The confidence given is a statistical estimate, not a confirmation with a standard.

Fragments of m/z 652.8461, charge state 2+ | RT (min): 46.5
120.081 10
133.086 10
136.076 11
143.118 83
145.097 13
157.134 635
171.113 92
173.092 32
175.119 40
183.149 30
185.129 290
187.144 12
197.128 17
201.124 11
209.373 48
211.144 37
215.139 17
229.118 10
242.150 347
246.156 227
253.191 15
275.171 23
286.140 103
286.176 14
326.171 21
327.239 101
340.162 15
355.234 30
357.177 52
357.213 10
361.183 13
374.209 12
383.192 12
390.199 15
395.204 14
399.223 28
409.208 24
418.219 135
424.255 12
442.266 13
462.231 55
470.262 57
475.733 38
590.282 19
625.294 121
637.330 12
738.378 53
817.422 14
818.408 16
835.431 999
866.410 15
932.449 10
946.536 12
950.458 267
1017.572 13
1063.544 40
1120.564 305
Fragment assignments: 175.119: y1 +R | 246.156: y2 +A | 361.183: y3 +D | 462.231: y4 +T | 625.294: y5 +Y | 738.378: y6 +L | 835.431: y7 +P | 418.219: y7++ | 950.458: y8 +D | 475.733: y8++ | 1063.544: y9 +L | 1120.564: y10 +G | 185.129: b2 +AI | 242.150: b3 +G | 355.234: b4 +L | 470.262: b5 +D | 817.422: y7-H2O | 818.408: y7-NH3 | 932.449: y8-H2O | 157.134: a2 | 327.239: a4 | 442.266: a5 | 143.118: int(IG-CO) | 171.113: int(IG) | 183.149: int(PL-CO) | 201.124: int(LD-CO) | 211.144: int(PL) | 229.118: int(LD) | 286.140: int(GLD) | 326.171: int(LDP) | 374.209: int(PLY) | 383.192: int(GLDP) | 399.223: int(IGLD) | 590.282: int(PLYTD) | 136.076: immonium Y
First choice: AIGLDPLYTDAR [0.99]
Modified residues: none
Chemical formula: C58H93N15O19
Calculated mass: 1303.6772 Da
Matched intensity: 91%
Stretches of unproven order: A1-I2

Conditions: Sample species: Synechocystis sp. PCC 6803 substr. GT-I. The sample: strain: PCC 6803 substrain GT-I; material: cells; medium: BG-11; setting: turbidostat photobioreactor, artificial day-night light regime, 7% CO2. The proteins underwent trypsin digestion. Run on Q Exactive HF, fragmented with HCD.